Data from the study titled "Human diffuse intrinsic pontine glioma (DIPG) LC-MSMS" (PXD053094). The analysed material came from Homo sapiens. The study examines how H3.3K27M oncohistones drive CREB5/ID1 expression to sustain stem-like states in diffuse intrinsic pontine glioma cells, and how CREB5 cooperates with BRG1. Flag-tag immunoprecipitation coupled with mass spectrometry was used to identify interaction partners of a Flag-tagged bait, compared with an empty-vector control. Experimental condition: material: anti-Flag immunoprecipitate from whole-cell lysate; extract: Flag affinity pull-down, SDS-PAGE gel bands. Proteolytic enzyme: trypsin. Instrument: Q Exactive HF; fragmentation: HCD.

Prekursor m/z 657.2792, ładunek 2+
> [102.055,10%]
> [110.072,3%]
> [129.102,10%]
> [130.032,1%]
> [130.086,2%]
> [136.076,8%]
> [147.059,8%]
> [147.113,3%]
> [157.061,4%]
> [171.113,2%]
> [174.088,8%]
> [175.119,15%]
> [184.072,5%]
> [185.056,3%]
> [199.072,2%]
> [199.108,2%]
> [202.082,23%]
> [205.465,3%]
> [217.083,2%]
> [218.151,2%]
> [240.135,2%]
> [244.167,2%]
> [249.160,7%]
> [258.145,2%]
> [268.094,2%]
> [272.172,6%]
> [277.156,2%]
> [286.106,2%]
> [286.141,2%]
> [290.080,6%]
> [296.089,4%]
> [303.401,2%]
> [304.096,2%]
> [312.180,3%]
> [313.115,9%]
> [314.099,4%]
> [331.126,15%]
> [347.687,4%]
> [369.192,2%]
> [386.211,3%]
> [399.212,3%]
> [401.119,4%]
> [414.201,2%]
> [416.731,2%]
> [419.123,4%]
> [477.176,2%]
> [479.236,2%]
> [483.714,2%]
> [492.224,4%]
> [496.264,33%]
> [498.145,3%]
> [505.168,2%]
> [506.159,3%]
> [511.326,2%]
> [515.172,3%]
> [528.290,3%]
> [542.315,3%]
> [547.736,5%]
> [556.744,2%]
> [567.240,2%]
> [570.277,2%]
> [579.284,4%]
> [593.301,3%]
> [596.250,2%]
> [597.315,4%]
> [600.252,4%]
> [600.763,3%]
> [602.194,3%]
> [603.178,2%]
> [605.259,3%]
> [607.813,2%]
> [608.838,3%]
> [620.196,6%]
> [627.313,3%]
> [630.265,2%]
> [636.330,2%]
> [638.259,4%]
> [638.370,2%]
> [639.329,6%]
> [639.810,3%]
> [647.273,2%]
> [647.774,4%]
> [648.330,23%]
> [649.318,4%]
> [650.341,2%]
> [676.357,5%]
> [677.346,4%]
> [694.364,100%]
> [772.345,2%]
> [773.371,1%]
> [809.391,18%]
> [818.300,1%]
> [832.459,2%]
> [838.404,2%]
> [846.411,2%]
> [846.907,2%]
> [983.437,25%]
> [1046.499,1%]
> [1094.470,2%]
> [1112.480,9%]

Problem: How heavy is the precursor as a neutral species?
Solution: Multiplying (m/z − 1.00728) by 2 gives a neutral mass of 1312.544 Da.

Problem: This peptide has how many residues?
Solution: 11 residues in total.

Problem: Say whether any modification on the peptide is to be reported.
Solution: Yes, the peptide has propionamide on C4.

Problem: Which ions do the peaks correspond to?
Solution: 175.119 y1 +R, 312.180 y2 +H, 399.212 y3 +S, 496.264 y4 +P, 597.315 y5 +T, 694.364 y6 +P, 347.687 y6^2+, 809.391 y7 +D, 983.437 y8 +C[Propionamide], 492.224 y8^2+, 1112.480 y9 +E, 556.744 y9^2+, 202.082 b2 +NS, 331.126 b3 +E, 505.168 b4 +C[Propionamide], 620.196 b5 +D, 818.300 b7 +PT, 479.236 y4-NH3, 676.357 y6-H2O, 483.714 y8-NH3^2+, 1094.470 y9-H2O, 547.736 y9-H2O^2+, 184.072 b2-H2O, 185.056 b2-NH3, 313.115 b3-H2O, 314.099 b3-NH3, 602.194 b5-H2O, 603.178 b5-NH3, 174.088 a2, 477.176 a4, 171.113 internal-PT-CO, 199.072 internal-SE-H2O, 199.108 internal-PT, 217.083 internal-SE, 286.141 internal-TPS, 290.080 internal-C[Propionamide]D, 304.096 internal-EC[Propionamide], 419.123 internal-EC[Propionamide]D, 506.159 internal-SEC[Propionamide]D, 102.055 imm. E, 110.072 imm. H

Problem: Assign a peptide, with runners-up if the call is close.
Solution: NSEC[Propionamide]DPTPSHR (prob. 99%)